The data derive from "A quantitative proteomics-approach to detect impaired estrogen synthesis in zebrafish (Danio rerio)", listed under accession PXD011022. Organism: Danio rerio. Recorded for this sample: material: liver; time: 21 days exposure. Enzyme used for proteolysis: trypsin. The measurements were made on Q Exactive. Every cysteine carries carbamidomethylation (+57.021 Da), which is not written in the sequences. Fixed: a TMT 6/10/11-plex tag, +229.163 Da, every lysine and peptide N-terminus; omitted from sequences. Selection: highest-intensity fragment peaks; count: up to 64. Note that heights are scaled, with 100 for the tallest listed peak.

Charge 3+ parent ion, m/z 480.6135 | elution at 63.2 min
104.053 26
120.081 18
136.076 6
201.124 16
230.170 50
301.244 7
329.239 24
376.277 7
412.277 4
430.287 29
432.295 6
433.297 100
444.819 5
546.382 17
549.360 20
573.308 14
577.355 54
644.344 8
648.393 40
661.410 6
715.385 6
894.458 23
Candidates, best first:
1) VTFAMDIGK (0.99)
Elemental formula: C60[13C]8H112N12[15N]2O17S; Theoretical neutral mass: 1438.8260 Da; Intensity explained: 88%; Protein: Pyruvate kinase (pklr, Q7SXK3); Residues the ladder does not order: none
Peaks accounted for: 104.053 (imm M), 120.081 (imm F), 230.170 (whole tag), 301.244 (a1), 329.239 (b1), 376.277 (y1), 412.277 (b2-18), 430.287 (b2), 433.297 (y2), 546.382 (y3), 549.360 (a3), 577.355 (b3), 648.393 (b4), 661.410 (y4), 894.458 (b6)